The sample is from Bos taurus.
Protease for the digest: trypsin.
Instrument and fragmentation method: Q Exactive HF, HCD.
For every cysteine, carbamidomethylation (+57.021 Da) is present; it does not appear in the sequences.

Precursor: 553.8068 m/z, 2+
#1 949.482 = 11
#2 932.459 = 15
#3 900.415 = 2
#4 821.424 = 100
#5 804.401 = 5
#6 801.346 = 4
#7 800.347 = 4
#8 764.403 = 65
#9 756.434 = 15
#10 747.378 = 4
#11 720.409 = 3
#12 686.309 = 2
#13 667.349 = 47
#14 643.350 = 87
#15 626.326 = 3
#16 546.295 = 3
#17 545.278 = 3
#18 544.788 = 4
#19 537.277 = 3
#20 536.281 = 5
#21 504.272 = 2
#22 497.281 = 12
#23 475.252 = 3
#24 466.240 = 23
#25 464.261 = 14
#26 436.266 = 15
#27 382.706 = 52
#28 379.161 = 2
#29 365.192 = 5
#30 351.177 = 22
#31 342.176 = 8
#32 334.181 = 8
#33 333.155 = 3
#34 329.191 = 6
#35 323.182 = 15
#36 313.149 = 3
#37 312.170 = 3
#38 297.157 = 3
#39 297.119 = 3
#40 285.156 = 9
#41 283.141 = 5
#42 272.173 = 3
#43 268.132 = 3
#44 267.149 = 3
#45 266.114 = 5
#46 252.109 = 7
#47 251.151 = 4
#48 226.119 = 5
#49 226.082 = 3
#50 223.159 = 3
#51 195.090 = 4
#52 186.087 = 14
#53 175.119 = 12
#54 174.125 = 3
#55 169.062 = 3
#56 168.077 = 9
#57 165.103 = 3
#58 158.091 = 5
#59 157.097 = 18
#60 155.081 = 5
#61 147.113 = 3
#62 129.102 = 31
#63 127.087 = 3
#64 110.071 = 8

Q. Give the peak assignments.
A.
| m/z | ion |
|---|---|
| 110.07 | Imm-H |
| 129.10 | a2 |
| 157.10 | b2 |
| 158.09 | y1-NH3 |
| 175.12 | y1 |
| 226.12 | internal PAG |
| 252.11 | internal GGH |
| 297.16 | internal PAGA |
| 323.18 | a4 |
| 329.19 | y3-H2O |
| 351.18 | b4 |
| 365.19 | internal GGHL |
| 436.27 | a5 |
| 464.26 | b5 |
| 504.27 | y11++ |
| 546.30 | y6 |
| 626.33 | y7-NH3 |
| 643.35 | y7 |
| 756.43 | y8 |

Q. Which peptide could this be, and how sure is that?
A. {"VGGHLPAGATAR": "99%"}